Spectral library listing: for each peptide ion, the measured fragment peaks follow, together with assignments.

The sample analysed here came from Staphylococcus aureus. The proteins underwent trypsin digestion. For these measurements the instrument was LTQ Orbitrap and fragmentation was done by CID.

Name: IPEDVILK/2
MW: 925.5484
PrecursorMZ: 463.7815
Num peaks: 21
183.149 1 a2
211.144 2 b2
407.239 100 y7^2
418.216 2
445.059 2
445.221 1
446.121 5
447.119 4
453.991 3
454.237 7
454.491 4
455.215 1 b4
455.903 1
493.931 2
587.376 1 y5
667.366 2 b6
675.405 1
716.419 13 y6
724.366 2
780.450 1 b7
813.471 25 y7
Conf.: high, 99%